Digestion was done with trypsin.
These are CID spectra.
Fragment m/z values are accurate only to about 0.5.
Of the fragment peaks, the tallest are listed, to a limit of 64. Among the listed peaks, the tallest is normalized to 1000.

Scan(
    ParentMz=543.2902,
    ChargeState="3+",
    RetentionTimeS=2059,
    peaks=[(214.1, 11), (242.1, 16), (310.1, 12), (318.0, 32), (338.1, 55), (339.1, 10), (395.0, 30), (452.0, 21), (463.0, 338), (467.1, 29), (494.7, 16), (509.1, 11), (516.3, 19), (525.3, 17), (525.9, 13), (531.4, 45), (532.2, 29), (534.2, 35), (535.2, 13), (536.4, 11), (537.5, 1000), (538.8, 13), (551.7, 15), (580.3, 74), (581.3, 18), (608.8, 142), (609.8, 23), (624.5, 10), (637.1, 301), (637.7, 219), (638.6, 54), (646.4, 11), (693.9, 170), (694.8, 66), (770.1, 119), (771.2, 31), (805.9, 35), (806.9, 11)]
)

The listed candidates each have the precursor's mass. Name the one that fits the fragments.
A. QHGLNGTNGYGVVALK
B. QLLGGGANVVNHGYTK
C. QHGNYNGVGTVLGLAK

Answer: B
Matched fragment ions of the b and y series: 1 for A, 10 for B and 1 for C.

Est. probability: 99%
Assignments:
m/z 608.8: y12²⁺
m/z 637.1: y13²⁺ +G
m/z 693.9: y14²⁺ +L
m/z 463.0: y14³⁺
m/z 537.5: precursor-H2O³⁺